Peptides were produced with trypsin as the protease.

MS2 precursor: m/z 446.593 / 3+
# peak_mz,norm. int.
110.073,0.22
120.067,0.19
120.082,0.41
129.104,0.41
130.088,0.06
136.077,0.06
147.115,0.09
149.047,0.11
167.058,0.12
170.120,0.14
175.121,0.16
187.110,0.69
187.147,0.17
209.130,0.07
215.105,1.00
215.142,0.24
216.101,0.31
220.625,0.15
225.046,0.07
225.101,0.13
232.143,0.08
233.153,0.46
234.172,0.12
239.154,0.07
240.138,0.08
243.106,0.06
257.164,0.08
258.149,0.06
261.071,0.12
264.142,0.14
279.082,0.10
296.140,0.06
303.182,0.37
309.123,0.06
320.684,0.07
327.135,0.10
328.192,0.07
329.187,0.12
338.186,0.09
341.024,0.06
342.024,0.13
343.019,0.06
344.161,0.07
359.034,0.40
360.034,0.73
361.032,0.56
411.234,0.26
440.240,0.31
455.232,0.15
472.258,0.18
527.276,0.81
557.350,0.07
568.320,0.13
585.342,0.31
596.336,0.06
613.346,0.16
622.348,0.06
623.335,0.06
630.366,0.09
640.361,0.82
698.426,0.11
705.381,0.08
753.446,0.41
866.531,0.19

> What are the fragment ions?
y1 +R (175.121); y2 +G (232.143); y3 +A (303.182); y4 +H (440.240); y4(2+) (220.625); y5 +S (527.276); y5(2+) (264.142); y6 +L (640.361); y6(2+) (320.684); y7 +I (753.446); y8 +I (866.531); b2 +KQ (257.164); b4 +SQ (472.258); b5 +I (585.342); b6 +I (698.426); y6-H2O (622.348); y6-NH3 (623.335); y11-H2O(2+) (596.336); b2-H2O (239.154); b2-NH3 (240.138); b2-H2O(2+) (120.082); b4-NH3 (455.232); b5-NH3 (568.320); a5 (557.350); internal SHA (296.140); internal SQI (329.187); internal LSH (338.186); internal QSQ (344.161); Imm-H (110.073)

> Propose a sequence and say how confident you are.
1. KQSQIILSHAGR (0.99)

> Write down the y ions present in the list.
y1, y2, y3, y4, y5, y6, y7 and y8.